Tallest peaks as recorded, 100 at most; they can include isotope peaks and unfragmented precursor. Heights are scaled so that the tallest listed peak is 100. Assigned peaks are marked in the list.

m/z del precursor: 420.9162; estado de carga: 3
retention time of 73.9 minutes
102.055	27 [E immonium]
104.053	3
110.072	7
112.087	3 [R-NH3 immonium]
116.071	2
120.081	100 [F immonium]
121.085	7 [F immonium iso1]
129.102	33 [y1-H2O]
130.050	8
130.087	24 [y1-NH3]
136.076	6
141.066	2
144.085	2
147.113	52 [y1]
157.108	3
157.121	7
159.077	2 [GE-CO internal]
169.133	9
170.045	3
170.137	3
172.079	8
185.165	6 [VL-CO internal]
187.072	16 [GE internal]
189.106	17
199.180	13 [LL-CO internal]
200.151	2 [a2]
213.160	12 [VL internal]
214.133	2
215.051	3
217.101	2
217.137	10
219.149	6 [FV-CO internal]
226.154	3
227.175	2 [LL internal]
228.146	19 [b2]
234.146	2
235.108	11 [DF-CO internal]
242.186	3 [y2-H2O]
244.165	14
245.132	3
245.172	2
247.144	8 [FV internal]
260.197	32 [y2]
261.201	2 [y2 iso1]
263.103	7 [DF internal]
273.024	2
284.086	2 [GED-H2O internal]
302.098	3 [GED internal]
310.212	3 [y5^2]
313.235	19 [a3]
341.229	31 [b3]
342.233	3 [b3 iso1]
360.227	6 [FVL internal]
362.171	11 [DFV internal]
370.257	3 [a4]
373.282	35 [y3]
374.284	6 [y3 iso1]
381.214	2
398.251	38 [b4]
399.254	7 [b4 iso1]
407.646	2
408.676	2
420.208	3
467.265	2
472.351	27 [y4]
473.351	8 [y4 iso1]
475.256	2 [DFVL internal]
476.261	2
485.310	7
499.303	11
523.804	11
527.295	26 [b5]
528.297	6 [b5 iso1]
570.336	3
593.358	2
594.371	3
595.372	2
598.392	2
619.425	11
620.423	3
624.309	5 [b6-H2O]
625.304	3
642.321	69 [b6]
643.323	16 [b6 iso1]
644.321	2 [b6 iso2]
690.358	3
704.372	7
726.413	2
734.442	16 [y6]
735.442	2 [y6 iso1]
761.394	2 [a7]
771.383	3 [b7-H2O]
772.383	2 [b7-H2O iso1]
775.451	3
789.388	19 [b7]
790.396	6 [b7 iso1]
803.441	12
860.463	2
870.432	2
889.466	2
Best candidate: RAIGEDFVLLK
How sure: 0.99
Alternative assignments: none found
Chemical formula: C58H97N15O16 | Calculated mass: 1259.7238 Da | Cleavages seen: 9 of 10 | Observed mass: 1259.727 Da | Residues the ladder does not order: R1-A2

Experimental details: Sample organism: Mus musculus. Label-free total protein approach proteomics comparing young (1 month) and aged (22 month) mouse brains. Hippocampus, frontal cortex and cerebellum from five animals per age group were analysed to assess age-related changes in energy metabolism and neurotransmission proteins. Experimental condition: strain: C57BL/10J; extract: SDS lysate, MED FASP LysC and trypsin digest. The proteins had been digested by trypsin. Which instrument and fragmentation? Q Exactive HF and HCD.